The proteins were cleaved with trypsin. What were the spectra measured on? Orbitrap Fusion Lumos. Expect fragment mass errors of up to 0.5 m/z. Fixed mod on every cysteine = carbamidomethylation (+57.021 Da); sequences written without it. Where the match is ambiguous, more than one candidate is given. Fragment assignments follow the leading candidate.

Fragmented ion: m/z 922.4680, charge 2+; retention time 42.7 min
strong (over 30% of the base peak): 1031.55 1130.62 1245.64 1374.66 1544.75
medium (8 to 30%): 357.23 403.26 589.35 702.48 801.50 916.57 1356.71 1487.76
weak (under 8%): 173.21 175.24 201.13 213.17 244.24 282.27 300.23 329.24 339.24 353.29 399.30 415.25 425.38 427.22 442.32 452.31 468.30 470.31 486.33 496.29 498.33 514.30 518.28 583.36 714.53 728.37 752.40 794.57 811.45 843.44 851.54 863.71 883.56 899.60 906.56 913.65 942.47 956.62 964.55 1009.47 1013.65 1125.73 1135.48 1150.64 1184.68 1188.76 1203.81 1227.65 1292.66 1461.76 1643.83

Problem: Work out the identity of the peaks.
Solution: 173.21: a2; 175.24: y1; 201.13: b2; 282.27: b3-H2O; 300.23: b3; 329.24: a4; 339.24: b4-H2O; 357.23: b4; 403.26: y3; 442.32: a5; 452.31: b5-H2O; 470.31: b5; 518.28: y4; 589.35: y5; 702.48: y6; 714.53: b7; 801.50: y7; 913.65: parent-H2O²⁺; 916.57: y8; 1013.65: y9-H2O; 1031.55: y9; 1130.62: y10; 1245.64: y11; 1356.71: y12-H2O; 1374.66: y12; 1487.76: y13; 1544.75: y14; 1643.83: y15

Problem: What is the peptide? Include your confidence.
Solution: LSVGIEDVDDVIADLDR - 99%

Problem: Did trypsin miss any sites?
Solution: Zero missed sites.

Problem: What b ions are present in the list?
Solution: b2, b3, b4, b5 and b7.